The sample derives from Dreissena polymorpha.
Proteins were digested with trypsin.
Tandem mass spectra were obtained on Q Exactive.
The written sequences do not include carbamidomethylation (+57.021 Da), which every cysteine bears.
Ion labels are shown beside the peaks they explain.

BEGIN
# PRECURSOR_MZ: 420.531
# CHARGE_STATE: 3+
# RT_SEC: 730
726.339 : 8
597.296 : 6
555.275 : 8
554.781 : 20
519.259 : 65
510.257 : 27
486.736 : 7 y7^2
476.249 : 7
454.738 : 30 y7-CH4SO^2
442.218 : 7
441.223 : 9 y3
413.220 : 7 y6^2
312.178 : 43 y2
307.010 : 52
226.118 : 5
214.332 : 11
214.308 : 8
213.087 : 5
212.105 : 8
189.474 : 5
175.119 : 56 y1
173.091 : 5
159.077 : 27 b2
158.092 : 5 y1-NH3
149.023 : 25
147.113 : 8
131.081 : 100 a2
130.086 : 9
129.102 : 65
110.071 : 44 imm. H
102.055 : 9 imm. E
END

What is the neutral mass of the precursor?
1258.571 Da, found by subtracting 1.00728 from the m/z and multiplying the difference by 3.

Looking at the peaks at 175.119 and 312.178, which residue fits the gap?
A residue mass of 137.059, that of histidine (H), matches the observed gap of 137.059.

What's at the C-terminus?
R, arginine.

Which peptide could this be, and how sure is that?
SAEM(ox)RLDEHR 99%

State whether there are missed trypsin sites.
Cleavage did not occur after R5; the total is 1.